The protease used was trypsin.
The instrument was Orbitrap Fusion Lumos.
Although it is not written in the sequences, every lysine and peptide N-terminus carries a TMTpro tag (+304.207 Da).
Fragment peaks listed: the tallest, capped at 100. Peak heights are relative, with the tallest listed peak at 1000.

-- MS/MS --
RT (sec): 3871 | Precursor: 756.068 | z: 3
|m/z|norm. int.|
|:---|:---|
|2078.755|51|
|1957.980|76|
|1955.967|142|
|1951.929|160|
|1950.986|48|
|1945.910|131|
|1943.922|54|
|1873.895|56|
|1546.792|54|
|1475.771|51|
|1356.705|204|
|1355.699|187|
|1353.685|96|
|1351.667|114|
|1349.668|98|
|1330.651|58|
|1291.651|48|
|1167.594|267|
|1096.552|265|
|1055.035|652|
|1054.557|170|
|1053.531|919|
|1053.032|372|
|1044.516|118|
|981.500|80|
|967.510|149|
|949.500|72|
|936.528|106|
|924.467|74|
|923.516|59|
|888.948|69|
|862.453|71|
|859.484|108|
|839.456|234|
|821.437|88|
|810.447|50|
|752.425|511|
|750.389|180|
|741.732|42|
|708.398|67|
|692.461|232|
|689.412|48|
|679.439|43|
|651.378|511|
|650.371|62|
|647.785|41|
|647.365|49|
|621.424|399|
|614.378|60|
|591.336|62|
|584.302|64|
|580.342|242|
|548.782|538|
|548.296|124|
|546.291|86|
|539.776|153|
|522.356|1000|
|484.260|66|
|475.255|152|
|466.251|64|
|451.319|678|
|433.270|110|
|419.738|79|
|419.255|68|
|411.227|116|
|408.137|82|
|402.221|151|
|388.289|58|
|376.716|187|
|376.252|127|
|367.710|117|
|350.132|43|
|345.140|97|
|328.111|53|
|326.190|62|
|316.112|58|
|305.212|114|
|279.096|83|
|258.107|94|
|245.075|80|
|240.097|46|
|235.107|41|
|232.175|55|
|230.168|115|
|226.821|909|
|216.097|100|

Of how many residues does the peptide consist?
Its length is 16 residues.

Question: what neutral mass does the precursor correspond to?
2265.182 Da, where the mass equals 3 times (m/z − 1.00728).

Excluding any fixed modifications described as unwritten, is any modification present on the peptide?
Negative.

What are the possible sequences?
AGFATSQEAYDEAVAK (0.99)

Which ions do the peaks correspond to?
cleaved tag	305.212
DEA internal	316.112
SQE internal	345.140
AYD internal	350.132
b1	376.252
YDE internal	408.137
b2	433.270
y1	451.319
y2	522.356
b3	580.342
y3	621.424
b4	651.378
y4	692.461
precursor-NH3^3+	750.389
b5	752.425
b6	839.456
y6	936.528
b7-H2O	949.500
b7	967.510
b8	1096.552
b9	1167.594
b10	1330.651
y15-NH3	1873.895

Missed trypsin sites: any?
It has none.

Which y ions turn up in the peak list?
y1, y2, y3, y4 and y6.

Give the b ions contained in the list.
b1, b2, b3, b4, b5, b6, b7, b8, b9 and b10.